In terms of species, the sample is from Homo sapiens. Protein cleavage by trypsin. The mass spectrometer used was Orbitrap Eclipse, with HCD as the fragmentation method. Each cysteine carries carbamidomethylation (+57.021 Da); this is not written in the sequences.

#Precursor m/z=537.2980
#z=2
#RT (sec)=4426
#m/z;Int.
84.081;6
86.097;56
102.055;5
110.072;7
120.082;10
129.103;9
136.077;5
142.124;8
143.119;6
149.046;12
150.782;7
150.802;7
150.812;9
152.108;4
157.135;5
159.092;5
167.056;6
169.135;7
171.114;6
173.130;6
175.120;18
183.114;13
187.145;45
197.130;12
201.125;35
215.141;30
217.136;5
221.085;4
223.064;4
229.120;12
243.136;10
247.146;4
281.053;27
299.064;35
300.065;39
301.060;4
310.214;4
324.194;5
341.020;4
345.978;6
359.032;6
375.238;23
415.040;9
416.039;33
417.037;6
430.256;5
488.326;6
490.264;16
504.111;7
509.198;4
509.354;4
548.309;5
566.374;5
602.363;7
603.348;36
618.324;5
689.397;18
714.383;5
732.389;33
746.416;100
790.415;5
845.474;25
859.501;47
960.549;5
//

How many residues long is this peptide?
The peptide has 9 residues.

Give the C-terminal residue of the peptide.
R, that is, arginine.

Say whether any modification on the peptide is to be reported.
No modifications to list.

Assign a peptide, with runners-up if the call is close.
EVLELDSIR (99%)

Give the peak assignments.
| m/z | ion |
|---|---|
| 86.097 | imm. L/I |
| 102.055 | a1 |
| 175.120 | y1 |
| 201.125 | a2 |
| 229.120 | b2 |
| 324.194 | b3-H2O |
| 375.238 | y3 |
| 490.264 | y4 |
| 603.348 | y5 |
| 714.383 | y6-H2O |
| 732.389 | y6 |
| 845.474 | y7 |
Looks chimeric with: LTIGSNLSIR [z=2] - b2 215.141, y5 602.363, y6 689.397, y7 746.416, y8 859.501, y9 960.549